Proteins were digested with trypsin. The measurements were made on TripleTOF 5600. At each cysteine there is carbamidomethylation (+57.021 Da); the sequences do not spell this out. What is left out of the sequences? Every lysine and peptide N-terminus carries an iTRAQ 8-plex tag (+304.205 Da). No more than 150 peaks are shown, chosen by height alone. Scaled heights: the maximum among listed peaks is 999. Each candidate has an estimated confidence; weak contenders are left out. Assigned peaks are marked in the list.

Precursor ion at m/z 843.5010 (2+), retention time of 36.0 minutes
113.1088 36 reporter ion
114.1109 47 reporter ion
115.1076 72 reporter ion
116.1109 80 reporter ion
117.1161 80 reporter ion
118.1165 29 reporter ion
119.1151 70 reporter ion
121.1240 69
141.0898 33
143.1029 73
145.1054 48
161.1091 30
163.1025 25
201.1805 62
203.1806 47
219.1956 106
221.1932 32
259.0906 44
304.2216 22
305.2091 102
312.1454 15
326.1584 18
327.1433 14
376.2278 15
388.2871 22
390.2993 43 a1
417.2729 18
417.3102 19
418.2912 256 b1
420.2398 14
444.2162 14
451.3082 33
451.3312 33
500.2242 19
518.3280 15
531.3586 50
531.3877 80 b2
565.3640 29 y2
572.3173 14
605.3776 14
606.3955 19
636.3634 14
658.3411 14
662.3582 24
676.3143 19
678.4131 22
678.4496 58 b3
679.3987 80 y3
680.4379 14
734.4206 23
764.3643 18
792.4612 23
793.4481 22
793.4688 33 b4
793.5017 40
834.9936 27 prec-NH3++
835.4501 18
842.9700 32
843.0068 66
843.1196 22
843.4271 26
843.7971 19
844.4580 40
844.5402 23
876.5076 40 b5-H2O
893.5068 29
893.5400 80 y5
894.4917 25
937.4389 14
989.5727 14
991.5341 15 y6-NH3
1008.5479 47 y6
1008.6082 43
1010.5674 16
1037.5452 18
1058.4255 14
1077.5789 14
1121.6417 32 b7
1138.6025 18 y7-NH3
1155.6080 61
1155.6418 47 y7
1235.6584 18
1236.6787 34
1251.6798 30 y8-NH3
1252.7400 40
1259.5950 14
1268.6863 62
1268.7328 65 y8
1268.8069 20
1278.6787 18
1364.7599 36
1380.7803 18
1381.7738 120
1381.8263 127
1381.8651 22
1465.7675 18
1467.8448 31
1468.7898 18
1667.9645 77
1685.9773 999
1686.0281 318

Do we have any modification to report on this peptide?
Nope.

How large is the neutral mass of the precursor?
From (m/z − 1.00728) × 2 we get 1684.987 Da.

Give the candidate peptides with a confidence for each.
ILFDTINNK (very strong)

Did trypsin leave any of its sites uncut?
It has none.

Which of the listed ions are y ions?
y2, y3, y5, y6, y7 and y8.

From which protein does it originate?
Peptidase A1 domain-containing protein (Ahy_A08g038528, A0A445BTN3), residues 452 to 460 (other genes whose proteins hold it: 1).